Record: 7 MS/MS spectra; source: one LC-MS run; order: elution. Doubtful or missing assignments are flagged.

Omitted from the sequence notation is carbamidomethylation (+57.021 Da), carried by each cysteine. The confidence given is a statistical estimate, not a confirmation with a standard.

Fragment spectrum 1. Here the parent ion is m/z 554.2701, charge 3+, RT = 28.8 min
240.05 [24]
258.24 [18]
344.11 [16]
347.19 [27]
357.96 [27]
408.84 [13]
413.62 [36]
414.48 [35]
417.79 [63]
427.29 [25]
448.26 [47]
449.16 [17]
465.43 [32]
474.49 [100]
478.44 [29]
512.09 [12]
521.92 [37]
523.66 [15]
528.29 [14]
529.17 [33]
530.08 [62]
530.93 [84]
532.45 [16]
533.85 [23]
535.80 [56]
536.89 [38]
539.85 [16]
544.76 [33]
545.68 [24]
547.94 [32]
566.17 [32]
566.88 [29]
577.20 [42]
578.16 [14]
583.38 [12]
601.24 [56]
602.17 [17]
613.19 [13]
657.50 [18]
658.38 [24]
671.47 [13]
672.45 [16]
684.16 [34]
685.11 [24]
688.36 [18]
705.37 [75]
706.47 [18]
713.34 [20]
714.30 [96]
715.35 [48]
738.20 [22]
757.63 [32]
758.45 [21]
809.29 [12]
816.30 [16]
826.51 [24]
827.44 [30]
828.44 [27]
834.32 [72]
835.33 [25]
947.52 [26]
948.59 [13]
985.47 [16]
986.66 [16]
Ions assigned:
347.19: y3
357.96: b7++
408.84: y7-H2O++
417.79: y7++
448.26: y4
449.16: y4 iso1
474.49: y8++
530.93: y9++
533.85: b10-H2O++
566.17: y10++
577.20: y5
578.16: y5 iso1
601.24: b6
602.17: b6 iso1
705.37: y6
706.47: y6 iso1
714.30: b7
715.35: b7 iso1
738.20: y13++
757.63: b14++
827.44: b8
834.32: y7
835.33: y7 iso1
947.52: y8
948.59: y8 iso1
Best hit: AN(deam)EDVALIEQETAEK (very likely, 90%)

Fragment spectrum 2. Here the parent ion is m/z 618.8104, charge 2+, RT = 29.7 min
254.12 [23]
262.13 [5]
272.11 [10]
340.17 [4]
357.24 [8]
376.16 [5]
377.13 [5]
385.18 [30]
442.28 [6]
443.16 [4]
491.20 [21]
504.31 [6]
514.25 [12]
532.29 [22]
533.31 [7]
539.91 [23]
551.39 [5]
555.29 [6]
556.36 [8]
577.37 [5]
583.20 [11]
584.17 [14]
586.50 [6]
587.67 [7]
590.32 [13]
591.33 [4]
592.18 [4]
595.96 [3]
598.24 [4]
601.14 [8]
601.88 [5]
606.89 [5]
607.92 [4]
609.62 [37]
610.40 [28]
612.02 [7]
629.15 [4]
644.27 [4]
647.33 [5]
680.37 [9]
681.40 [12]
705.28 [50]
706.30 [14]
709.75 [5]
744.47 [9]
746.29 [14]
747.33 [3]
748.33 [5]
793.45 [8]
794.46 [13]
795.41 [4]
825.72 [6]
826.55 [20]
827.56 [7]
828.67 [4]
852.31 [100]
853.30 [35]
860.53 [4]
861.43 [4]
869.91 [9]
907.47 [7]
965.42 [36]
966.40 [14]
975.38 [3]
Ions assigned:
254.12: b3-H2O
262.13: y2
272.11: b3
357.24: a4
376.16: y3
385.18: b4
491.20: y4
504.31: a5
514.25: b5-H2O
532.29: b5
533.31: b5 iso1
539.91: y9++
590.32: y5 or y10++
609.62: p-H2O++
647.33: b6
705.28: y6
706.30: y6 iso1
746.29: b7
747.33: b7 iso1
852.31: y7
853.30: y7 iso1
861.43: b8
965.42: y8
966.40: y8 iso1
975.38: b9
Best hit: GTILFDVN(deam)NDK (toss-up, 60%); else GTILFDVNN(deam)DK (long shot, 35%)

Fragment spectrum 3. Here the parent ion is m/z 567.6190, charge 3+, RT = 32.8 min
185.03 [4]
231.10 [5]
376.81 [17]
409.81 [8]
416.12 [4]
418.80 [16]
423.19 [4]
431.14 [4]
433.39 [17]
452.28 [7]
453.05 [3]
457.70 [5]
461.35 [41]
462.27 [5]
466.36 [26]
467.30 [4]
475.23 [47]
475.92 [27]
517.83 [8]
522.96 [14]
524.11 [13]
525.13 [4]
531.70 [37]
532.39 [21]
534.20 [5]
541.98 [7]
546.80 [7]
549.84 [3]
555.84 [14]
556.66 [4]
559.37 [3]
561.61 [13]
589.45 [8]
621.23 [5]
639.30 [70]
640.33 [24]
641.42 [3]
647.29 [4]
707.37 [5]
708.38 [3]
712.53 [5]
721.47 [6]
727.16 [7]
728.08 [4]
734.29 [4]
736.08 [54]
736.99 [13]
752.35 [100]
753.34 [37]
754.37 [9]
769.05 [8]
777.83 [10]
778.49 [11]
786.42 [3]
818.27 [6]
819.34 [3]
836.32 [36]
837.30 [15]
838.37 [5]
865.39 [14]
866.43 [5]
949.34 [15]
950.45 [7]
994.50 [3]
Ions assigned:
231.10: b2
376.81: y6++
416.12: b4
418.80: b7++
423.19: y3
433.39: y7++
475.23: b8++
531.70: b9++
589.45: b10++
621.23: y5-H2O
639.30: y5
640.33: y5 iso1
721.47: b12++
736.08: y12++
752.35: y6
753.34: y6 iso1
777.83: b13++
818.27: b7-H2O
819.34: b7-H2O iso1
836.32: b7
837.30: b7 iso1
865.39: y7
866.43: y7 iso1
949.34: b8
950.45: b8 iso1
994.50: y8
Best hit: DN(deam)GKYQEILDTYIK (very likely, 95%)

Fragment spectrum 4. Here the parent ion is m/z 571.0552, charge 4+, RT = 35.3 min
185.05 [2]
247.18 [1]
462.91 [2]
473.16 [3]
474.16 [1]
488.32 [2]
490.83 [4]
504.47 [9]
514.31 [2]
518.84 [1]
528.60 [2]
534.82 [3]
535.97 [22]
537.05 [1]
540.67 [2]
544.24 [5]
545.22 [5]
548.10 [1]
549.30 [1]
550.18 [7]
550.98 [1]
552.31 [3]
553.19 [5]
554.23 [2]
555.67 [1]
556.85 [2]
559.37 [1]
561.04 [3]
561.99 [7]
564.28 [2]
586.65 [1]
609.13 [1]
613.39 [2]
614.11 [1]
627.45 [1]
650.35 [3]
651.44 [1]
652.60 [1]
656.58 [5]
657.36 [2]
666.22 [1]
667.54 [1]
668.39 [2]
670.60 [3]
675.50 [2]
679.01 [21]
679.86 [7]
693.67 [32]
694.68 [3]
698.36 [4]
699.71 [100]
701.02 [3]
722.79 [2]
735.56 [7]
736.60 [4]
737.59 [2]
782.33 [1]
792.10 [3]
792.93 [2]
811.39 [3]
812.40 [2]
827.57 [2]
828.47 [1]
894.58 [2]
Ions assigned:
185.05: b2
679.01: y12++
693.67: y19-H2O+++
698.36: b7
699.71: y19+++
735.56: y13++
792.10: y14++
811.39: b8
812.40: b8 iso1
827.57: y15++
Best hit: AIEEAIALIGQADEHLMEAKK via the M+1 peak (near certain, 99%)

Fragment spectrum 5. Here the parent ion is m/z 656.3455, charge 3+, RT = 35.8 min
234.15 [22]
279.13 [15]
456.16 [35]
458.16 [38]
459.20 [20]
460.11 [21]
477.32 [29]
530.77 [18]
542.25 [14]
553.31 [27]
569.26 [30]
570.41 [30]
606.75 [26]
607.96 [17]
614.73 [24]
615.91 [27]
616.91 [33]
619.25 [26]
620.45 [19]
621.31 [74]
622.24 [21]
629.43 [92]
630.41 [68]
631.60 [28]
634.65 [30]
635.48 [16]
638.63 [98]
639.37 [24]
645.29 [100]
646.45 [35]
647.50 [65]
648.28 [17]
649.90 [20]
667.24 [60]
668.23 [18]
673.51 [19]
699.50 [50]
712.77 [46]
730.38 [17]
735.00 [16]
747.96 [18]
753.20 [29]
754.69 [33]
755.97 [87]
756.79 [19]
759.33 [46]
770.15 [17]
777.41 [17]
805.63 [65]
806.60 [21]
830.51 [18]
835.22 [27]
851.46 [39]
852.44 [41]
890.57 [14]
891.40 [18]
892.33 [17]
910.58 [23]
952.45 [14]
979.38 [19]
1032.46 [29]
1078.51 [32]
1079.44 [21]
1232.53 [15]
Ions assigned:
456.16: b5
458.16: y4
569.26: b6
616.91: b13++
621.31: y5
622.24: y5 iso1
673.51: b14++
699.50: y13++
754.69: b15++
755.97: y14++
770.15: b9
805.63: y15++
890.57: y17++
910.58: b18++
1232.53: b13
Best hit: ADIGVIGGSGLYELYPDVK via the M+1 peak (near certain, 99%)

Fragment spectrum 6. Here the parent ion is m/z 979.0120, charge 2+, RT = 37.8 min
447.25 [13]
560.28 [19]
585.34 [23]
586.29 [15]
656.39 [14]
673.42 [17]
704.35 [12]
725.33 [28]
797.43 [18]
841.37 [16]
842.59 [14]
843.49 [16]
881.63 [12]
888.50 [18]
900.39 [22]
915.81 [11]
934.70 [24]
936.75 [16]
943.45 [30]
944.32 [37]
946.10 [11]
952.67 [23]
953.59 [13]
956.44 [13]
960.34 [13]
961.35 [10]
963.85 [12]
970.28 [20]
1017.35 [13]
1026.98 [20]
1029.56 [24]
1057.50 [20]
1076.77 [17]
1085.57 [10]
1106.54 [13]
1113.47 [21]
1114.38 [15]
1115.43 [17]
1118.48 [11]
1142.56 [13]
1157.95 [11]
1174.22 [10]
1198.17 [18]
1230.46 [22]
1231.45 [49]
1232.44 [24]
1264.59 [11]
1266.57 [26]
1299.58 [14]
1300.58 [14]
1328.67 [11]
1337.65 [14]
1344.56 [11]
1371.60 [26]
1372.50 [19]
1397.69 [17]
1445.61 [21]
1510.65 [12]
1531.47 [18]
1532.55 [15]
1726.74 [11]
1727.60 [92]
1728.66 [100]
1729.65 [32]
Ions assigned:
447.25: y4
560.28: y5
673.42: y6
797.43: b8-H2O
900.39: y8
970.28: p-H2O++
1029.56: y9
1057.50: b10
1142.56: y10
1266.57: b12-H2O
1328.67: y12
1397.69: b13
1510.65: b14
Best hit: ELGLSEDALENLIINN(deam)AK (toss-up, 45%); else ELGLSEDALENLIIN(deam)NAK (toss-up, 40%)

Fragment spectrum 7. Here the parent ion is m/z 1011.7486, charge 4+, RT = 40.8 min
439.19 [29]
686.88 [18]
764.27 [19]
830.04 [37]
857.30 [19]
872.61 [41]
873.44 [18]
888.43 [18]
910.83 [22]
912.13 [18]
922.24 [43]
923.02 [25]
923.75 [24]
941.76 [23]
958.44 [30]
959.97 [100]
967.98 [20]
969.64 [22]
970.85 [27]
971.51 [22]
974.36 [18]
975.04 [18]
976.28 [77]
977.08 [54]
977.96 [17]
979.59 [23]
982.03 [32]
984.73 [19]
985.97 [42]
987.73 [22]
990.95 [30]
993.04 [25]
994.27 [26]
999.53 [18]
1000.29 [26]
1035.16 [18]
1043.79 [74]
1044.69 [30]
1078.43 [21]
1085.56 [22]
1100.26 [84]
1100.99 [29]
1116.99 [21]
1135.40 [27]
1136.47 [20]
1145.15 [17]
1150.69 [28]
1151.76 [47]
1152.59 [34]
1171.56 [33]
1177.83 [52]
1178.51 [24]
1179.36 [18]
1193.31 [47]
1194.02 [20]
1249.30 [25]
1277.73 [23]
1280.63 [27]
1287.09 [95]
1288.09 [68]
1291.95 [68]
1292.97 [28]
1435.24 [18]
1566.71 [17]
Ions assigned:
764.27: b14++
830.04: b15++
872.61: y17++
922.24: y18++
974.36: b9-H2O
975.04: y28+++
979.59: b18++
985.97: y19++
1043.79: y20++
1085.56: y31+++
1100.26: y21++
1100.99: b20++
1135.40: y22++
1150.69: b21++
1177.83: y33+++
1193.31: y23++
1287.09: y25++
1291.95: y36+++
Best hit: AVENVNYMAEHLVGMDALDQVALDEAMIAIDGTPNKGK via the M+1 peak (very likely, 90%)

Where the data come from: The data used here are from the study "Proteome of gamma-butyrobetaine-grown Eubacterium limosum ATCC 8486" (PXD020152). Source organism: Eubacterium limosum. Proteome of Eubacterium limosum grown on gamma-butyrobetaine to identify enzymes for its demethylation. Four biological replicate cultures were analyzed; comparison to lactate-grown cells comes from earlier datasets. Proteolysis: trypsin. Mass spectrometer used: Orbitrap Fusion. Fragment m/z values are accurate only to about 0.5.